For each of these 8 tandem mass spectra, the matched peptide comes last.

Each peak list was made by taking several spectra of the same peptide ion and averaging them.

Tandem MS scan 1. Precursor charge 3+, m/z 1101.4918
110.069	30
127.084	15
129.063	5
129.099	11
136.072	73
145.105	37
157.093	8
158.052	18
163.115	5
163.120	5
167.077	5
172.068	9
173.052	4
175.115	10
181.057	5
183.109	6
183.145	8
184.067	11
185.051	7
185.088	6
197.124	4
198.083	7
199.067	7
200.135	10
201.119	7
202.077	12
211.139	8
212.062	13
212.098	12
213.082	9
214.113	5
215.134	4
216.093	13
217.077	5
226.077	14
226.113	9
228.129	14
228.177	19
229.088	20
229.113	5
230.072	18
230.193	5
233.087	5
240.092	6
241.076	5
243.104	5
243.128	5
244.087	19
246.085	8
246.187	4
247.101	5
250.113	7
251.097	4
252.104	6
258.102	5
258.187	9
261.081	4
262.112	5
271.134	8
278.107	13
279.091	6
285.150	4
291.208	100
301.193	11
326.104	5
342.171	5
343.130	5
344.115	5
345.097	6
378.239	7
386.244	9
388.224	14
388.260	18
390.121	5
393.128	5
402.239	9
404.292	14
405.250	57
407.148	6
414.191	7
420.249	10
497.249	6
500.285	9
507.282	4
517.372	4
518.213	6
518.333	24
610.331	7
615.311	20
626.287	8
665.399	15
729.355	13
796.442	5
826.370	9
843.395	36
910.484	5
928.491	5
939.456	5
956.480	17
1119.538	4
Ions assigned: 291.208 (y1); 405.250 (y2); 518.333 (y3); 665.399 (y4); 796.442 (y5); 910.484 (y6); 258.187 (b1); 386.244 (b2); 500.285 (b3); 615.311 (b4); 729.355 (b5); 843.395 (b6); 956.480 (b7); 1119.538 (b8); 388.224 (y2-NH3); 826.370 (b6-NH3); 939.456 (b7-NH3); 230.193 (a1); 928.491 (a7); 342.171 (internal-NNL); 344.115 (internal-NDN); 345.097 (internal-DND); 393.128 (internal-YDN); 407.148 (internal-YNE); 136.072 (imm(Y)); 145.105 (whole tag)
Top hit: [+144.1021]-LQNDNNLYNEYDNYDNDMNMFINK[+144.1021] (0.99)

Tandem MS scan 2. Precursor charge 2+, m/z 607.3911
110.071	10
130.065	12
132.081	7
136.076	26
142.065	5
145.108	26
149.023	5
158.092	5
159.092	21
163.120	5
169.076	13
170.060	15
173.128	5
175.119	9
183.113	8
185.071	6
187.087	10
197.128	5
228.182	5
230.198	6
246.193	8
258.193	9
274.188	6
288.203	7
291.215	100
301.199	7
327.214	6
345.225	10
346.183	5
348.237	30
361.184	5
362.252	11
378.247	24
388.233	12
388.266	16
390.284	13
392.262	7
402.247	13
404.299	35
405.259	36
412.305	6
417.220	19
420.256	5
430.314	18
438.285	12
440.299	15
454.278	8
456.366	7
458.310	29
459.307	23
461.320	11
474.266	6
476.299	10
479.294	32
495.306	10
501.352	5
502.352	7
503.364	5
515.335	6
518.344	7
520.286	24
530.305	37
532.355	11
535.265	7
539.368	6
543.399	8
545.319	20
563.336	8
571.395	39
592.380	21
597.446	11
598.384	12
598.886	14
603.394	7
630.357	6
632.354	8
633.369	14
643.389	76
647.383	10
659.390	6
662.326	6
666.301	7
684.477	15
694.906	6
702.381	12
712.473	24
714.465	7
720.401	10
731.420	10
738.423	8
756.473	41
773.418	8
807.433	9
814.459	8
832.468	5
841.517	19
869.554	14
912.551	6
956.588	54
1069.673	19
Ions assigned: 175.119 (y1); 346.183 (y3); 417.220 (y4); 530.305 (y5); 643.389 (y6); 756.473 (y7); 869.554 (y8); 956.588 (y9); 258.193 (b1); 345.225 (b2); 458.310 (b3); 571.395 (b4); 684.477 (b5); 158.092 (y1-NH3); 327.214 (b2-H2O); 440.299 (b3-H2O); 230.198 (a1); 430.314 (a3); 543.399 (a4); 598.384 (precursor-H2O++); 145.108 (whole tag); 598.886 (precursor-H2O++ M+1)
Top hit: [+144.1021]-LSLIILAGNR (0.99)

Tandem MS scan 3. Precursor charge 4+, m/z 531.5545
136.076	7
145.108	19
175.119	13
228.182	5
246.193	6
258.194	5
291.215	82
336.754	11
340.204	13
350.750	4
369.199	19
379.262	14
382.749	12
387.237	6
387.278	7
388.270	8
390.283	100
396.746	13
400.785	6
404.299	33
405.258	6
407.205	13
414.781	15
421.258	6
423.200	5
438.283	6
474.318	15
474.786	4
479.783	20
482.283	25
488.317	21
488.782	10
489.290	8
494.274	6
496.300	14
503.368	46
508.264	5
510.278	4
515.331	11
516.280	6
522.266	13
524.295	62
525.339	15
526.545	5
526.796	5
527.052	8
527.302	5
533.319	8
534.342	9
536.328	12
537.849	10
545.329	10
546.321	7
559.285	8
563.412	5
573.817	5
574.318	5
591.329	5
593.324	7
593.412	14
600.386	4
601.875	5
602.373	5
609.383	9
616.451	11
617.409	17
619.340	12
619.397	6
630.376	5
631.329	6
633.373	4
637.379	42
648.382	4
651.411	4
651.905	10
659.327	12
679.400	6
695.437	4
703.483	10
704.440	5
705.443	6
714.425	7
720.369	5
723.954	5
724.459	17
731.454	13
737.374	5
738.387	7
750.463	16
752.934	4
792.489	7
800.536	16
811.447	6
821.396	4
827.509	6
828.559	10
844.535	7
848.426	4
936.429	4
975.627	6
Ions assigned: 175.119 (y1); 369.199 (y3); 482.283 (y4); 619.340 (y5); 821.396 (y7); 936.429 (y8); 258.194 (b1); 350.750 (b4++); 379.262 (b5++); 828.559 (b6); 414.781 (b6++); 975.627 (b7); 488.317 (b7++); 537.849 (b8++); 651.905 (b10++); 752.934 (b12++); 527.052 (precursor-H2O++++); 527.302 (precursor-NH3++++); 145.108 (whole tag)
Top hit: [+144.1021]-LK[+144.1021]GLGAFVIDSDHLGHR (0.99)

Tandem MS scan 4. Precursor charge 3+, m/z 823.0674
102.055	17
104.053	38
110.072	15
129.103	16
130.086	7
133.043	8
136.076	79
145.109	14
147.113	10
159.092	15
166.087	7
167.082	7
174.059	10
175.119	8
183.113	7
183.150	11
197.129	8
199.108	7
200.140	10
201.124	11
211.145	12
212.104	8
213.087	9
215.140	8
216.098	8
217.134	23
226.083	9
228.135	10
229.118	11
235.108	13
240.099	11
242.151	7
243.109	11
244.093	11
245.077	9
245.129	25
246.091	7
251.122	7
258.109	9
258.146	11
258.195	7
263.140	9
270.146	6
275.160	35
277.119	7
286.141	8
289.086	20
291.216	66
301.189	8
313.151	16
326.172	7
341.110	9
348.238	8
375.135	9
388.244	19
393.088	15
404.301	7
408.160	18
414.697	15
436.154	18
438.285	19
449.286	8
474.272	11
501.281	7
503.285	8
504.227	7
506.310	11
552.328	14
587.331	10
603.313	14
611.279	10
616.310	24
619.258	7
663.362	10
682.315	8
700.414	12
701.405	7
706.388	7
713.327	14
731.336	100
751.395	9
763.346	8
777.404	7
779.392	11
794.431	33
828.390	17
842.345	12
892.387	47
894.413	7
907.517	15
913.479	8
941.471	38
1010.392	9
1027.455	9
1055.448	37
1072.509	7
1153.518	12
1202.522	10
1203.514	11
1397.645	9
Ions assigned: 291.216 (y1); 438.285 (y2); 552.328 (y3); 794.431 (y5); 907.517 (y6); 258.195 (b1); 474.272 (b3); 603.313 (b4); 763.346 (b5); 892.387 (b6); 1055.448 (b7); 1202.522 (b8); 663.362 (y4-NH3); 777.404 (y5-NH3); 1027.455 (a7); 504.227 (internal-NQNF); 102.055 (imm(E)); 104.053 (imm(M)); 133.043 (imm(C(cam))); 136.076 (imm(Y)); 145.109 (whole tag); 1203.514 (b8 M+1)
Top hit: [+144.1021]-LTDEC[+57.0215]EYFMNLINQNFK[+144.1021] (0.99)

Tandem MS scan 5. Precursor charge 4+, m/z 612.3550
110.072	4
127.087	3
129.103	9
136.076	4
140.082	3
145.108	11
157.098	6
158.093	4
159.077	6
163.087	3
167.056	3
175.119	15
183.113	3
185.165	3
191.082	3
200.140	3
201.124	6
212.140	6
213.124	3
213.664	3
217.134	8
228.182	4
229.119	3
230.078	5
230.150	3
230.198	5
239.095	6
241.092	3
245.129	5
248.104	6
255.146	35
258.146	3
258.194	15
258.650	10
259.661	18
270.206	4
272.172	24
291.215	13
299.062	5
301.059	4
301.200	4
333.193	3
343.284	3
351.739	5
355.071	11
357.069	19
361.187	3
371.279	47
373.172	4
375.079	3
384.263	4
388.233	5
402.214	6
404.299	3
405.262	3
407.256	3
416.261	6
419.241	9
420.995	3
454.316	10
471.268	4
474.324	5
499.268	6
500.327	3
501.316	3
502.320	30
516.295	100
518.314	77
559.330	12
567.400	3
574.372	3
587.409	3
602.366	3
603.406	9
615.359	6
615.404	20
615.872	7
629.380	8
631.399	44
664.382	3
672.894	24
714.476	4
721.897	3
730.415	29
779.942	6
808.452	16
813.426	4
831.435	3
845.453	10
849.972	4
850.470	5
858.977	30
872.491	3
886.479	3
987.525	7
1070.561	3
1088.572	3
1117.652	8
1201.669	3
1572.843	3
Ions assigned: 175.119 (y1); 272.172 (y2); 419.241 (y3); 516.295 (y4); 258.650 (y4++); 629.380 (y5); 845.453 (y7); 1117.652 (y8); 559.330 (y8++); 615.872 (y9++); 672.894 (y10++); 779.942 (y12++); 808.452 (y13++); 258.194 (b1); 371.279 (b2); 518.314 (b3); 631.399 (b4); 158.093 (y1-NH3); 255.146 (y2-NH3); 402.214 (y3-NH3); 499.268 (y4-NH3); 664.382 (y10-NH3++); 721.897 (y11-NH3++); 454.316 (b3-CH4SO); 567.400 (b4-CH4SO); 230.198 (a1); 343.284 (a2); 603.406 (a4); 129.103 (internal-GV-CO); 157.098 (internal-GV); 159.077 (internal-TG); 183.113 (internal-VT-H2O); 201.124 (internal-VT); 217.134 (internal-PF-CO); 230.078 (internal-DN); 245.129 (internal-PF); 258.146 (internal-VTG); 373.172 (internal-TGVD); 388.233 (internal-K[+144.1021]D); 500.327 (internal-NIK[+144.1021]); 501.316 (internal-IK[+144.1021]D); 602.366 (internal-IK[+144.1021]DT); 615.359 (internal-DNIK[+144.1021]); 145.108 (whole tag)
Top hit: [+144.1021]-LIM[+15.9949]LVTGVDNIK[+144.1021]DTIPFPR (0.99)

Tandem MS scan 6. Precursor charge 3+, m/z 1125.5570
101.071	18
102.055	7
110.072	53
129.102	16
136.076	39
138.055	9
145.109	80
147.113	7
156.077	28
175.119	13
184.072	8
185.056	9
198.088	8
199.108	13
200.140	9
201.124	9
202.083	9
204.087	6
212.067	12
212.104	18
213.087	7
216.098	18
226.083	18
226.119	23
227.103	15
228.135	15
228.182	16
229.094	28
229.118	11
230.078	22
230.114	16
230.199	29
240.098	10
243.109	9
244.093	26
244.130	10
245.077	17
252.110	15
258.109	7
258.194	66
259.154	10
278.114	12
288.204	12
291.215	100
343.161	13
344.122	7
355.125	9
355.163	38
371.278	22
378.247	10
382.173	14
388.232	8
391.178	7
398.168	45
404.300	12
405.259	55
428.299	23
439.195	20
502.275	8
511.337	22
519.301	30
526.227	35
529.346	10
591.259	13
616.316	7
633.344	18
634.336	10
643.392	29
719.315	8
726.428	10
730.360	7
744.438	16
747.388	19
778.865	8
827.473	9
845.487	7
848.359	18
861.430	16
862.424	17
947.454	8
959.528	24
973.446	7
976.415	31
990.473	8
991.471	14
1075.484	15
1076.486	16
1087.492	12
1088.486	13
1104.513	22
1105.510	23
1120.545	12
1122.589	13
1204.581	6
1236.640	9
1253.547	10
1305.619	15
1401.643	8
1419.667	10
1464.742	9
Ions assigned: 291.215 (y1); 405.259 (y2); 519.301 (y3); 633.344 (y4); 747.388 (y5); 861.430 (y6); 990.473 (y7); 1104.513 (y8); 258.194 (b1); 371.278 (b2); 428.299 (b3); 529.346 (b4); 643.392 (b5); 744.438 (b6); 845.487 (b7); 959.528 (b8); 1122.589 (b9); 1236.640 (b10); 1464.742 (b12); 388.232 (y2-NH3); 502.275 (y3-NH3); 616.316 (y4-NH3); 730.360 (y5-NH3); 973.446 (y7-NH3); 1087.492 (y8-NH3); 1401.643 (y11-NH3); 947.454 (y15-NH3++); 511.337 (b4-H2O); 726.428 (b6-H2O); 827.473 (b7-H2O); 230.199 (a1); 198.088 (internal-TN-H2O); 200.140 (internal-NL-CO); 201.124 (internal-TV); 216.098 (internal-TN); 226.083 (internal-NE-H2O); 228.135 (internal-NL); 229.094 (internal-NN); 229.118 (internal-LD); 243.109 (internal-QN); 244.093 (internal-NE); 252.110 (internal-NH); 278.114 (internal-NY); 343.161 (internal-NLD); 101.071 (imm(Q)); 102.055 (imm(E)); 110.072 (imm(H)); 136.076 (imm(Y)); 145.109 (whole tag); 862.424 (y6 M+1); 1088.486 (y8-NH3 M+1); 1105.510 (y8 M+1)
Top hit: [+144.1021]-LIGTNTTNYNLDIQNHNTVNENNNNNK[+144.1021] (0.99)

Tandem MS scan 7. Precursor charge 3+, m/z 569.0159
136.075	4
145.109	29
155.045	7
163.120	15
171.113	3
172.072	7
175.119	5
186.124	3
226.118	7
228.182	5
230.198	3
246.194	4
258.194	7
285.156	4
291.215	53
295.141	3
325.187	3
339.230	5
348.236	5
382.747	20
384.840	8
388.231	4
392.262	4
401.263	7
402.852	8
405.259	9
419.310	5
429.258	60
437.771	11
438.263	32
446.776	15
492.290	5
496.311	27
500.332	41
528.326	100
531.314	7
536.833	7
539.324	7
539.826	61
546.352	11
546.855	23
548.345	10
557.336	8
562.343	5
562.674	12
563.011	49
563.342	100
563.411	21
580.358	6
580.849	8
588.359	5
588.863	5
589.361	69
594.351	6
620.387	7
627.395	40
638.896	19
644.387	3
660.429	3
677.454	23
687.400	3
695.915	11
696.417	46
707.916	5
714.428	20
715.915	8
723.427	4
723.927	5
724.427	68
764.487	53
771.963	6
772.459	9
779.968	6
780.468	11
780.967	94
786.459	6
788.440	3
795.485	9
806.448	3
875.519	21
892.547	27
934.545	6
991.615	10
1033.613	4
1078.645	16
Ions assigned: 291.215 (y1); 563.411 (y2); 677.454 (y3); 339.230 (y3++); 764.487 (y4); 382.747 (y4++); 892.547 (y5); 446.776 (y5++); 991.615 (y6); 496.311 (y6++); 1078.645 (y7); 539.826 (y7++); 589.361 (y8++); 638.896 (y9++); 695.915 (y10++); 724.427 (y11++); 258.194 (b1); 429.258 (b3); 528.326 (b4); 627.395 (b5); 714.428 (b6); 707.916 (b11++); 660.429 (y3-NH3); 875.519 (y5-NH3); 437.771 (y5-H2O++); 438.263 (y5-NH3++); 531.314 (y7-NH3++); 580.358 (y8-H2O++); 580.849 (y8-NH3++); 687.400 (y10-NH3++); 715.915 (y11-NH3++); 696.417 (b6-H2O); 795.485 (b7-H2O); 230.198 (a1); 401.263 (a3); 500.332 (a4); 563.011 (precursor-H2O+++); 563.342 (precursor-NH3+++); 172.072 (internal-GN); 145.109 (whole tag)
Top hit: [+144.1021]-IGNVVSVQSNK[+144.1021]K[+144.1021] (0.99)

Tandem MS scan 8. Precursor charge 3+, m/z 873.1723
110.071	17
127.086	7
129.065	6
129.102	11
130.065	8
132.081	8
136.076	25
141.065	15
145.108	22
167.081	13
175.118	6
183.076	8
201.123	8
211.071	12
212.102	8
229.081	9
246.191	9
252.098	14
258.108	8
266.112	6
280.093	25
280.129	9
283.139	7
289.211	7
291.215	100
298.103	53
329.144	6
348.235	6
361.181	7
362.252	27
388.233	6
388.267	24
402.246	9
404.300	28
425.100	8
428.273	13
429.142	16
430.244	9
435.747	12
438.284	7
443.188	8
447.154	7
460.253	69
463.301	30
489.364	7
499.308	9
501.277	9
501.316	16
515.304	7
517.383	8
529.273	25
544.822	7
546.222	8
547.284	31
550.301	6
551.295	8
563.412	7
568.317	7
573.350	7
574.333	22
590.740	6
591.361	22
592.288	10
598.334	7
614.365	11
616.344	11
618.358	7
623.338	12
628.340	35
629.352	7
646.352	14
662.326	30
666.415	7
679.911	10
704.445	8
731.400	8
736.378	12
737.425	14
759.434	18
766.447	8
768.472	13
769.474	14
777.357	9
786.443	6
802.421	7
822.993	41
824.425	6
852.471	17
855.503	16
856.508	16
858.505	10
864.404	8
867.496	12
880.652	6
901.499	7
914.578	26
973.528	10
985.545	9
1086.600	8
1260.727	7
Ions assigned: 291.215 (y1); 362.252 (y2); 463.301 (y3); 591.361 (y4); 704.445 (y5); 914.578 (y7); 766.447 (y11++); 822.993 (y12++); 460.253 (b3); 547.284 (b4); 646.352 (b5); 759.434 (b6); 858.505 (b7); 973.528 (b8); 679.911 (b10++); 737.425 (b11++); 852.471 (b13++); 573.350 (y4-H2O); 574.333 (y4-NH3); 529.273 (b4-H2O); 628.340 (b5-H2O); 618.358 (a5); 867.496 (precursor-NH3+++); 388.233 (internal-K[+144.1021]D); 501.316 (internal-DIK[+144.1021]); 616.344 (internal-DIK[+144.1021]D); 145.108 (whole tag); 629.352 (b5-H2O M+1)
Top hit: [+144.1021]-ISDSVLVDIK[+144.1021]DTEPLIQTAK[+144.1021] (0.99)

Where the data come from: Species of origin: Plasmodium falciparum. MS2 fragmentation method: HCD.